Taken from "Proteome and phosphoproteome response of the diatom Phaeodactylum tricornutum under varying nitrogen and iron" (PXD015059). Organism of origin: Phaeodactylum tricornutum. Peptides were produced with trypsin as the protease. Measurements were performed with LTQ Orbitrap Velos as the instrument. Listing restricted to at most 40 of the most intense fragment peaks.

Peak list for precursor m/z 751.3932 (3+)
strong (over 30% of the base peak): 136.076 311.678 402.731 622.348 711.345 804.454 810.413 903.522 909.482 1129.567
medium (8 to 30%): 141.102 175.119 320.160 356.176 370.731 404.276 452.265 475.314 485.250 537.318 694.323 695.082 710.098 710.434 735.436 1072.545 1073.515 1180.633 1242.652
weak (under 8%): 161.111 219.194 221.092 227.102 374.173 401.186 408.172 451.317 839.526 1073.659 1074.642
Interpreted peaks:
175.119 y_1 +R
485.250 y_3 +FY
711.345 y_5 +PE
356.176 y_5(2+)
810.413 y_6 +V
909.482 y_7 +V
1072.545 y_8 +Y
1129.567 y_9 +G
1242.652 y_10 +I
404.276 b_1 +(itraq8)-V
475.314 b_2 +A
1180.633 b_8
694.323 y_5-17
221.092 int(GY)
227.102 int(PE)
320.160 int(GYV)
374.173 int(PEF)
136.076 immonium Y
Call: (itraq8)-VAM(diox)LC(cam)VIGYVVPEFYR
How sure: fairly confident, 90%
Alternatives: none close
Intensity explained: 53% | Bond coverage: 10 of 15 | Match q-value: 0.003 | Precursor neutral mass: 2251.158 Da | Order taken from the database: M3-V6, P12-E13, F14-Y15